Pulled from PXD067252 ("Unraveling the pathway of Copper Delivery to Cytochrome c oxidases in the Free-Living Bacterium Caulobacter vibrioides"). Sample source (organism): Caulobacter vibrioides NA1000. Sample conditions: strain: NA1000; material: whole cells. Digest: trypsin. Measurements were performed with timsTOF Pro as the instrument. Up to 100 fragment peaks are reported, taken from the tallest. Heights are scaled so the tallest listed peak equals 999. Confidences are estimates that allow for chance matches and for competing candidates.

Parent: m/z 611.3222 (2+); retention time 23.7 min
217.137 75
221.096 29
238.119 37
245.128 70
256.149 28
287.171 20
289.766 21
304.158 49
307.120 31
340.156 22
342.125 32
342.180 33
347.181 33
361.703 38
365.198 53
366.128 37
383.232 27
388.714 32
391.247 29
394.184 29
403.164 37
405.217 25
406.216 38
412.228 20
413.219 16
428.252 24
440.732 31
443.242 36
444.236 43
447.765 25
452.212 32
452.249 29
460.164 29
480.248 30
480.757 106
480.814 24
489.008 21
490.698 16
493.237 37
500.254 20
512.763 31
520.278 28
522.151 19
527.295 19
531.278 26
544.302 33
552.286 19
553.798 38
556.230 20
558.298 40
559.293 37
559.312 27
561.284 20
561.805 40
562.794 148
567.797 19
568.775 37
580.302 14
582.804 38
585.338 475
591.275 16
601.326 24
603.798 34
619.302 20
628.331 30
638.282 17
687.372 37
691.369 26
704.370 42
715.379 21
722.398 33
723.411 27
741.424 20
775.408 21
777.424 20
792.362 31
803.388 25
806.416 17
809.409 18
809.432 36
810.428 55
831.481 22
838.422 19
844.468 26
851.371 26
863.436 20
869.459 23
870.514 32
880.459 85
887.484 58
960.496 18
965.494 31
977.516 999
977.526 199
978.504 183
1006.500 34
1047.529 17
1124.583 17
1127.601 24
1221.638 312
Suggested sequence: PFPASHPALER (prob. 99%)
PTMs: none; Elemental formula: C56H84N16O15; Precursor error: -0.3 ppm; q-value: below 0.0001; Stretches of unproven order: P7-L9
Annotated peaks: a2+ = 217.14, b2+ = 245.13, y2+ = 304.16, b3+ = 342.18, y6++ = 361.70, y7++ = 405.22, b4+ = 413.22, y8++ = 440.73, y9-H2O++ = 480.25, y9-NH3++ = 480.76, b5+ = 500.25, y10-H2O++ = 553.80, y10++ = 562.79, y5+ = 585.34, b6-H2O+ = 619.30, y6-H2O+ = 704.37, y6+ = 722.40, y7+ = 809.43, y8-NH3+ = 863.44, y8+ = 880.46, y9-NH3+ = 960.50, y9+ = 977.52, b10+ = 1047.53, y10+ = 1124.58, prec+ = 1221.64